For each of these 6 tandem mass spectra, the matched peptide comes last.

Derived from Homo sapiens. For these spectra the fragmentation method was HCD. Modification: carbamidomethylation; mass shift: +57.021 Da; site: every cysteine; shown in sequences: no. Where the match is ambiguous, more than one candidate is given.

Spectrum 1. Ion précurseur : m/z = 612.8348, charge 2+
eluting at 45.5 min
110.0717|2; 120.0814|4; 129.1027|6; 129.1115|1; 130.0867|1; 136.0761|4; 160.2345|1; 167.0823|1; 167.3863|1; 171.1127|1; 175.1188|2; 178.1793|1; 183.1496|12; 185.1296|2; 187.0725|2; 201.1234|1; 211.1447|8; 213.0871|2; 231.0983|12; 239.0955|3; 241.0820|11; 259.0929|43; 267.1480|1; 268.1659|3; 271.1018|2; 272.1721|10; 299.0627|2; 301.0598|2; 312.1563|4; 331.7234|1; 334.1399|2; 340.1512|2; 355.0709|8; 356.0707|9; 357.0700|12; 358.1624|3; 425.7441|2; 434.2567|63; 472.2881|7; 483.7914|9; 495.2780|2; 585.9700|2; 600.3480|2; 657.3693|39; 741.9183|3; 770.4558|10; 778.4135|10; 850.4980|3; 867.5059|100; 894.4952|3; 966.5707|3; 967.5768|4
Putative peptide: EEVPLGQSIPR [confident]
Modifications: none
Order not fixed by the main ion series: S8-I9
Peak annotations: 171.11 -> int LG; 175.12 -> y_1; 183.15 -> int PL-CO; 201.12 -> int SI; 211.14 -> int PL; 231.10 -> a_2; 241.08 -> b_2-H2O; 259.09 -> b_2; 268.17 -> int PLG; 272.17 -> y_2; 340.15 -> b_3-H2O; 358.16 -> b_3; 425.74 -> y_8-NH3++; 434.26 -> y_8++; 472.29 -> y_4; 483.79 -> y_9++; 600.35 -> y_5; 657.37 -> y_6; 770.46 -> y_7; 867.51 -> y_8; 966.57 -> y_9

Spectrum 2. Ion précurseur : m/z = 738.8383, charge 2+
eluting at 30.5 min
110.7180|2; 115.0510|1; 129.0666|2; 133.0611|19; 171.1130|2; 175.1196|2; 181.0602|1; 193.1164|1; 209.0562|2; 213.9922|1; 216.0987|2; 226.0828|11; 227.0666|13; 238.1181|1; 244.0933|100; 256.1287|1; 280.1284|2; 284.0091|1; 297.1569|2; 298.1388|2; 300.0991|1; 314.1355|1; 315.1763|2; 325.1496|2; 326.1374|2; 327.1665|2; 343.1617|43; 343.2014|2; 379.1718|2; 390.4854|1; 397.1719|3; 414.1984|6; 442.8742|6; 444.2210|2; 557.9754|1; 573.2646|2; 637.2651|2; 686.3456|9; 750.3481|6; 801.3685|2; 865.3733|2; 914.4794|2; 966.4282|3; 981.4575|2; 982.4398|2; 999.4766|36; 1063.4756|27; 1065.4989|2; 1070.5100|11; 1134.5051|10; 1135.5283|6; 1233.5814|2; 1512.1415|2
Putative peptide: DQVAPTDIEEGM[Oxidation]R [confident]
Modifications: oxidation on M12
Order not fixed by the main ion series: D1-Q2, G11-M12
Peak annotations: 171.11 -> int VA; 175.12 -> y_1; 216.10 -> a_2; 226.08 -> b_2-H2O; 227.07 -> b_2-NH3; 244.09 -> b_2; 314.14 -> int PTD; 315.18 -> y_3-CH4SO; 325.15 -> b_3-H2O; 326.14 -> b_3-NH3; 343.16 -> b_3; 379.17 -> y_3; 397.17 -> b_4-NH3; 414.20 -> b_4; 444.22 -> y_4-CH4SO; 573.26 -> y_5-CH4SO; 637.27 -> y_5; 686.35 -> y_6-CH4SO; 750.35 -> y_6; 865.37 -> y_7; 966.43 -> y_8; 999.48 -> y_9-CH4SO; 1063.48 -> y_9; 1070.51 -> y_10-CH4SO; 1134.51 -> y_10; 1233.58 -> y_11

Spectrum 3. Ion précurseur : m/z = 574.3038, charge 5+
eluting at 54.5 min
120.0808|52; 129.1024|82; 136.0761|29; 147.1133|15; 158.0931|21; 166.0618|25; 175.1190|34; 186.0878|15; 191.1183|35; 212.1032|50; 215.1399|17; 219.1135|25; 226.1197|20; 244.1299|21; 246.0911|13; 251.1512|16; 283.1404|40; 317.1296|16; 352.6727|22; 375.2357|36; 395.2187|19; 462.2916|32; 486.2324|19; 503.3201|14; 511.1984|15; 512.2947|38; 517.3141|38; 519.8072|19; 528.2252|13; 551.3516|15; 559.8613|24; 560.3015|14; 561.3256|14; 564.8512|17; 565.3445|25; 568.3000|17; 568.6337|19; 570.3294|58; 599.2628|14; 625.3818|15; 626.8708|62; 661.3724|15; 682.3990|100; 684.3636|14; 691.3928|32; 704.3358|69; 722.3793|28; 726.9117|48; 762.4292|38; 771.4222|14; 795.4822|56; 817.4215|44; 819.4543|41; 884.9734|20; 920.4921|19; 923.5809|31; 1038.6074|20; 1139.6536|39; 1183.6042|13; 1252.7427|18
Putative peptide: FANKQDLPNAMNAAEITDKLGLHSLR [confident]
Modifications: none
Order not fixed by the main ion series: F1-A2, N3-D6, P8-N9, S24-L25
Peak annotations: 120.08 -> imm. F; 158.09 -> y_1-NH3; 175.12 -> y_1; 186.09 -> int AN; 191.12 -> a_2; 212.10 -> int PN; 215.14 -> int IT; 219.11 -> b_2; 244.13 -> int DK; 246.09 -> int MN; 251.15 -> int LH; 283.14 -> int PNA; 317.13 -> int NAM; 352.67 -> b_6++; 375.24 -> y_3; 462.29 -> y_8++; 486.23 -> int NKQD; 512.29 -> y_4; 519.81 -> y_9++; 528.23 -> int PNAMN; 561.33 -> y_10-H2O++; 570.33 -> y_10++; 599.26 -> int PNAMNA; 625.38 -> y_5; 626.87 -> y_11++; 682.40 -> y_6; 684.36 -> y_19+++; 691.39 -> y_12++; 704.34 -> b_6; 726.91 -> y_13++; 762.43 -> y_14++; 795.48 -> y_7; 817.42 -> b_7; 819.45 -> y_15++; 884.97 -> y_16++; 920.49 -> y_17++; 923.58 -> y_8; 1038.61 -> y_9; 1139.65 -> y_10; 1252.74 -> y_11

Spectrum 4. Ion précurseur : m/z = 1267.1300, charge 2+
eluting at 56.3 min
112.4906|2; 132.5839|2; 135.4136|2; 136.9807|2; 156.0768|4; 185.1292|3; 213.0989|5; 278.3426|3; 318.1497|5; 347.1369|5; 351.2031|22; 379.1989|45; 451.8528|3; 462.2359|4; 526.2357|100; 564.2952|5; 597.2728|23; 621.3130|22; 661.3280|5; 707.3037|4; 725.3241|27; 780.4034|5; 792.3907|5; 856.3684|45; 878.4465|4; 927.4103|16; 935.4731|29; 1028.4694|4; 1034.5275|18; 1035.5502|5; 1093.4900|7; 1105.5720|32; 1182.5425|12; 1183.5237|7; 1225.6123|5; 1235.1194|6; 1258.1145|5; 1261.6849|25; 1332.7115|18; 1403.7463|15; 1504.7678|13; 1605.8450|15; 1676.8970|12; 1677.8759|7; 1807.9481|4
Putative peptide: QPGLMAQMATTAAGVAVGSAVGHTLGH [fairly confident]
Modifications: none
Order not fixed by the main ion series: Q1-M8, G14-V15, S19-V21, H23-L25
Peak annotations: 156.08 -> y_1; 213.10 -> y_2; 379.20 -> b_4-NH3; 564.30 -> y_5; 621.31 -> y_6; 878.45 -> y_9; 935.47 -> y_10; 1034.53 -> y_11; 1105.57 -> y_12; 1258.11 -> p-H2O++; 1261.68 -> y_14; 1332.71 -> y_15; 1403.75 -> y_16; 1504.77 -> y_17; 1605.85 -> y_18; 1676.90 -> y_19

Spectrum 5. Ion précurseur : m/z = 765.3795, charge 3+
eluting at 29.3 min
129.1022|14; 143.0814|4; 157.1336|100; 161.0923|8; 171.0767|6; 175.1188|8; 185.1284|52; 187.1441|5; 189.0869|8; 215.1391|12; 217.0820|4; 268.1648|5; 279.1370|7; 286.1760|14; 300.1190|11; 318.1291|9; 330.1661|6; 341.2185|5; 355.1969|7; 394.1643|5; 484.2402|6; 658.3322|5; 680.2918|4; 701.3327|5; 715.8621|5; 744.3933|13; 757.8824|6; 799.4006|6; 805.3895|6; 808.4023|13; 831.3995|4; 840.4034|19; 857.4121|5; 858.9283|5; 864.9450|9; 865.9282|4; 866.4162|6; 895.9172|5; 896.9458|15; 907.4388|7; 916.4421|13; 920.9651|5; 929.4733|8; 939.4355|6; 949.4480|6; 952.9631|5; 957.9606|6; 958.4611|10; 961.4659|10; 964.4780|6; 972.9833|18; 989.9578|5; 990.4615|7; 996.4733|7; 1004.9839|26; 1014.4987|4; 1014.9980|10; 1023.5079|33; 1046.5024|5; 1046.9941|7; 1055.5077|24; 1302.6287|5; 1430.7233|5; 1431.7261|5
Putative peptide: ALTSELANARDESKKTANDM[Oxidation]I [confident]
Modifications: oxidation on M20
Order not fixed by the main ion series: A1-L2, A7-E12, S13-K15, T16-N18, M20-I21
Peak annotations: 157.13 -> a_2; 161.09 -> int TS-CO; 171.08 -> int TS-H2O; 185.13 -> b_2; 189.09 -> int TS; 215.14 -> y_2-CH4SO; 217.08 -> int SE; 268.16 -> b_3-H2O; 279.14 -> y_2; 286.18 -> b_3; 300.12 -> int TSE-H2O; 318.13 -> int TSE; 330.17 -> y_3-CH4SO; 355.20 -> b_4-H2O; 394.16 -> y_3; 484.24 -> b_5-H2O; 680.29 -> y_6; 744.39 -> y_7-CH4SO; 808.40 -> y_15-CH4SO++; 831.40 -> y_15-H2O++; 840.40 -> y_15++; 864.95 -> y_16-CH4SO++; 896.95 -> y_16++; 929.47 -> y_17-CH4SO++; 952.96 -> y_17-NH3++; 961.47 -> y_17++; 972.98 -> y_18-CH4SO++; 996.47 -> y_18-NH3++; 1004.98 -> y_18++; 1023.51 -> y_9; 1046.50 -> y_19-H2O++; 1046.99 -> y_19-NH3++; 1055.51 -> y_19++; 1430.72 -> y_13-CH4SO; 1431.73 -> y_13-CH4SO isotope

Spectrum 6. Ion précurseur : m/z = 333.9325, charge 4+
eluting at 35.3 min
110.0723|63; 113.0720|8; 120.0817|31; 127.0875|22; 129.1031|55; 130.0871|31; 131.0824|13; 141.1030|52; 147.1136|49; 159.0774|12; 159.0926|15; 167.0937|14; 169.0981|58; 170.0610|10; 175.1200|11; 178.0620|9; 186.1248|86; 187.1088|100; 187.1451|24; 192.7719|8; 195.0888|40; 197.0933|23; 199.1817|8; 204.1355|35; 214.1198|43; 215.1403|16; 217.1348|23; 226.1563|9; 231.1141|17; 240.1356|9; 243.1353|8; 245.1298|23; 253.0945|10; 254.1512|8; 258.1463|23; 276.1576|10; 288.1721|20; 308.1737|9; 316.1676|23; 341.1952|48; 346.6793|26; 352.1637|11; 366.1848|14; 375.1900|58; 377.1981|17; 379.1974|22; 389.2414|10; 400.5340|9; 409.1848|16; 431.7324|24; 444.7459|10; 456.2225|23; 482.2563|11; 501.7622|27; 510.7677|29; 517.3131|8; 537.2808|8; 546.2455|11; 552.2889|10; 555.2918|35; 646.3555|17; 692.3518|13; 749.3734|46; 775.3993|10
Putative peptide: VNVGTIGHVDHGK [confident]
Modifications: none
Order not fixed by the main ion series: V1-N2
Peak annotations: 110.07 -> imm. H; 129.10 -> y_1-H2O; 130.09 -> y_1-NH3; 131.08 -> int GT-CO; 147.11 -> y_1; 159.08 -> int GT; 167.09 -> int GH-CO; 186.12 -> a_2; 187.11 -> y_2-NH3; 187.15 -> int TI-CO; 195.09 -> int GH; 197.09 -> b_2-NH3; 204.14 -> y_2; 214.12 -> b_2; 215.14 -> int TI; 240.14 -> int VGT-H2O; 253.09 -> int DH; 258.15 -> int VGT; 308.17 -> int IGH; 341.20 -> y_3; 346.68 -> y_6++; 352.16 -> int HVD; 366.18 -> y_7-H2O++; 375.19 -> y_7++; 377.20 -> b_11+++; 409.18 -> int GHVD; 431.73 -> y_8++; 456.22 -> y_4; 482.26 -> y_9++; 501.76 -> y_10-H2O++; 510.77 -> y_10++; 537.28 -> y_5-H2O; 555.29 -> y_5; 692.35 -> y_6; 749.37 -> y_7